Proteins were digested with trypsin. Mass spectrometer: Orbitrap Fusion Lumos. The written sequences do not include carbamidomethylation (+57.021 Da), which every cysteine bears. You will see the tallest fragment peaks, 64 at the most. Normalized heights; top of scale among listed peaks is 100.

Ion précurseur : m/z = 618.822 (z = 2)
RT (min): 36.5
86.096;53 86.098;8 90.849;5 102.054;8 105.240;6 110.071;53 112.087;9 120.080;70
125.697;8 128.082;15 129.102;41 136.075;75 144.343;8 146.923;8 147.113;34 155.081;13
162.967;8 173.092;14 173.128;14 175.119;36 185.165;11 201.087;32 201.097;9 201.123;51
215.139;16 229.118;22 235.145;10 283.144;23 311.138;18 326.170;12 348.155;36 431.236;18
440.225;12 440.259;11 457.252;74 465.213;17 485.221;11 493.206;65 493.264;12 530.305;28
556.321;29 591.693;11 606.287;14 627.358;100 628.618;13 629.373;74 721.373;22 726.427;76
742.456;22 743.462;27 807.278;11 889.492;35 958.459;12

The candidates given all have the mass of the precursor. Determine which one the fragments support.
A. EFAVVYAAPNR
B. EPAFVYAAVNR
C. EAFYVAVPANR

EAFYVAVPANR (C). The number of matched b and y ions is 4 for A, 2 for B and 8 for C.

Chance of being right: 0.99
Fragment matches: y1 = 175.12, y4 = 457.25, y5 = 556.32, y6 = 627.36, y7 = 726.43, y8 = 889.49, b2 = 201.09, b3 = 348.16, y4-NH3 = 440.23, b4-H2O = 493.21, a1 = 102.05, a2 = 173.09, internal-FY-CO = 283.14, internal-FY = 311.14, R-NH3 immonium = 112.09, F immonium = 120.08, Y immonium = 136.08